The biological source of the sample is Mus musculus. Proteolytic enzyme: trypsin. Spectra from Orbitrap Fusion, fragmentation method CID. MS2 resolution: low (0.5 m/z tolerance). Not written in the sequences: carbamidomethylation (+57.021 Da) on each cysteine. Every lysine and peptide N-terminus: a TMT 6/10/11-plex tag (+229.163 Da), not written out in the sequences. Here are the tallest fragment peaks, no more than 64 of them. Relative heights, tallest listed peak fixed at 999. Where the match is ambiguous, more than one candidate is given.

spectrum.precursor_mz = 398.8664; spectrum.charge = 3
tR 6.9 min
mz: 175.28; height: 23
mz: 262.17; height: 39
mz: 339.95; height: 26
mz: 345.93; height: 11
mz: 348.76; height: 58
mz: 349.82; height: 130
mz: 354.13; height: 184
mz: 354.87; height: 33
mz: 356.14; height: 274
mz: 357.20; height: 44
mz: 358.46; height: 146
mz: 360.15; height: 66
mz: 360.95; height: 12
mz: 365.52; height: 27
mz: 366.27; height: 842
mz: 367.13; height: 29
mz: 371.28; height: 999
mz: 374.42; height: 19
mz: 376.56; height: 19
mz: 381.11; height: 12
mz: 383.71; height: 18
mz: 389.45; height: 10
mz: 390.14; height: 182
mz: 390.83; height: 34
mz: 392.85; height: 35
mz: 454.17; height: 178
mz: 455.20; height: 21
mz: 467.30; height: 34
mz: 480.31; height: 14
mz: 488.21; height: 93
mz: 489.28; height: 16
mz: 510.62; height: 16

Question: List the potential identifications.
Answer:
1) GS(ph)PRPESR: fairly high, 95%

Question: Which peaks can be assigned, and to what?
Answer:
y2: 262.17
b4++: 354.13
b2-H3PO4: 356.14
b2-H3PO4 isotope: 357.20
parent-H3PO4+++: 366.27
y6++: 371.28
b2: 454.17
b2 isotope: 455.20
b6++: 467.30
y4: 488.21
y4 isotope: 489.28